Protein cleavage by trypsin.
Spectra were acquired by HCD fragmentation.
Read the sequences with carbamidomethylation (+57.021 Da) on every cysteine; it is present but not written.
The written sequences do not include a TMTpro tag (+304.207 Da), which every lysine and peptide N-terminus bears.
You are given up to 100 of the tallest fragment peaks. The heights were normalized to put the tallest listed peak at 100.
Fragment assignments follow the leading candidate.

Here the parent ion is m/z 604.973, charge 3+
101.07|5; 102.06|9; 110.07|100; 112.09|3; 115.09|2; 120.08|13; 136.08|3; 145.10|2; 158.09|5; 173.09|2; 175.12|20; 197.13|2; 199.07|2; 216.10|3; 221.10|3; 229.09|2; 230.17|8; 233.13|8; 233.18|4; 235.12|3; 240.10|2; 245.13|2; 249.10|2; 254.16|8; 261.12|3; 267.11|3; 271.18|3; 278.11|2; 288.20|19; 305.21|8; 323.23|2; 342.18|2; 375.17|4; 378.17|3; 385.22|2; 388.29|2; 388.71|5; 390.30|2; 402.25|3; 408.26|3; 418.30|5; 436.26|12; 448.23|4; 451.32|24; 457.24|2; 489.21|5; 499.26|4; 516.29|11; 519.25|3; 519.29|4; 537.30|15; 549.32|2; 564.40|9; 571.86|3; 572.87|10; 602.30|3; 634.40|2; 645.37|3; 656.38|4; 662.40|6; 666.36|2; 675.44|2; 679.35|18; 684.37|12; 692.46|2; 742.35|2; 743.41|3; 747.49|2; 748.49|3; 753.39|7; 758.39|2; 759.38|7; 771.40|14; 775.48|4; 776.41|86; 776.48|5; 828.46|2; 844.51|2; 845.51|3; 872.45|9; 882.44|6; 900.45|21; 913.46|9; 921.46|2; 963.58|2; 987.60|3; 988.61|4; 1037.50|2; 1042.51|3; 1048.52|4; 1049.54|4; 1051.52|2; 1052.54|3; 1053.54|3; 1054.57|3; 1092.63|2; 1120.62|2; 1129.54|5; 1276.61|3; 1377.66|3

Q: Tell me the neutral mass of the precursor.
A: A neutral mass of 1811.897 Da follows from (m/z − 1.00728) × 3.

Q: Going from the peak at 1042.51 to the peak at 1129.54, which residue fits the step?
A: Delta = 87.03; match: serine (S) (residue mass 87.03).

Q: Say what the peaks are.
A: 175.12: y1+; 288.20: y2+; 402.25: y3+; 516.29: y4+; 679.35: y5+; 776.41: y6+; 388.71: y6++; 913.46: y7+; 457.24: y7++; 1042.51: y8+; 1129.54: y9+; 1276.61: y10+; 1377.66: y11+; 436.26: b1+; 537.30: b2+; 684.37: b3+; 771.40: b4+; 900.45: b5+; 1037.50: b6+; 519.25: b6++; 158.09: y1-NH3+; 271.18: y2-NH3+; 385.22: y3-NH3+; 499.26: y4-NH3+; 759.38: y6-NH3+; 519.29: b2-H2O+; 666.36: b3-H2O+; 753.39: b4-H2O+; 882.44: b5-H2O+; 408.26: a1+; 656.38: a3+; 743.41: a4+; 872.45: a5+; 229.09: int NN; 233.13: int PY-CO; 235.12: int HP; 249.10: int EH-H2O; 261.12: int PY; 267.11: int EH; 278.11: int YN; 342.18: int NNL; 375.17: int PYN; 489.21: int PYNN; 602.30: int PYNNL; 102.06: E immonium; 110.07: H immonium; 112.09: R-NH3 immonium; 120.08: F immonium; 136.08: Y immonium; 305.21: cleaved tag

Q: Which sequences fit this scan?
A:
1. MTFSEHPYNNLR (confidence 0.99)

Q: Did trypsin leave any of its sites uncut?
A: There are none.

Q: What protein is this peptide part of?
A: Cyclin-dependent kinase 11A (CDK11A, Q9UQ88, Homo sapiens), residues 662 to 673; it is shared, with other genes numbering 1.

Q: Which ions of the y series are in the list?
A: y1, y2, y3, y4, y5, y6, y7, y8, y9, y10 and y11.

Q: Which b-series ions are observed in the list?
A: b1, b2, b3, b4, b5 and b6.